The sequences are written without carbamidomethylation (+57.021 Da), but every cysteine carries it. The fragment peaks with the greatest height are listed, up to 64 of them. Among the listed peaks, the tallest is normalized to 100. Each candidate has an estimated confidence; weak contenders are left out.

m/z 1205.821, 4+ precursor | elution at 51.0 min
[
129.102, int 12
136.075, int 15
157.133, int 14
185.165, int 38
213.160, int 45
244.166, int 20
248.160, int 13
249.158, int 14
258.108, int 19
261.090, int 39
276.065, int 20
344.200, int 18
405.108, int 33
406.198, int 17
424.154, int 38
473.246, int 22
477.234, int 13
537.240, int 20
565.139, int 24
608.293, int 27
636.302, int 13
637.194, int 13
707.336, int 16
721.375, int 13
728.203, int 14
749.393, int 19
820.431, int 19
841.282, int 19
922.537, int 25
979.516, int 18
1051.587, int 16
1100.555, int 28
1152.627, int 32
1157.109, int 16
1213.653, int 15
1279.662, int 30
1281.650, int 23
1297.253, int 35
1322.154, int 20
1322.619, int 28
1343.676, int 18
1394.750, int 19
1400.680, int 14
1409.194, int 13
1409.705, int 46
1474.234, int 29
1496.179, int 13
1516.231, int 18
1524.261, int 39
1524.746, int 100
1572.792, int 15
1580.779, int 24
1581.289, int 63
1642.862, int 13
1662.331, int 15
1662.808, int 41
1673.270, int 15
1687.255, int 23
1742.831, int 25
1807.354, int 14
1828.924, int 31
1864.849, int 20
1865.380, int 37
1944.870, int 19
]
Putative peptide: LVMEYLAICDECYITEMEMLLNEKGEFTIETEGKTFQLTK (secure)
Modified residues: only the fixed ones | Chemical formula: C212H335N47O70S5 | Theoretical neutral mass: 4819.2702 Da | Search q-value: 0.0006 | Protein match: Glycine--tRNA ligase (GARS1, P41250) | Species: Homo sapiens
Assigned peaks:
129.102: y1-H2O
136.075: Y immonium
185.165: a2
213.160: b2
248.160: y2
344.200: b3
405.108: internal CDE
406.198: internal EYL
424.154: internal MEY
473.246: b4
477.234: internal EYLA
537.240: internal MEYL
565.139: internal CDEC
636.302: b5
749.393: b6
820.431: b7
922.537: y8
1051.587: y9
1100.555: y19++
1152.627: y10
1157.109: y20++
1213.653: y21++
1281.650: y11
1343.676: y23++
1394.750: y12
1400.680: y24-NH3++
1409.194: y24++
1524.261: y26++
1580.779: y27++
1581.289: y27++ isotope
1642.862: y14
1662.331: y28++
1828.924: y16

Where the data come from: The sample comes from Homo sapiens. Sample conditions: strain: HepG2; material: cells; genotype: ectopic expression of FLAG-tagged insulin receptor; extract: anti-FLAG immunoprecipitate of insulin receptor, on-bead trypsin digest. The peptides result from digestion with trypsin. The spectra come from Orbitrap Fusion Lumos, and fragmentation was by HCD.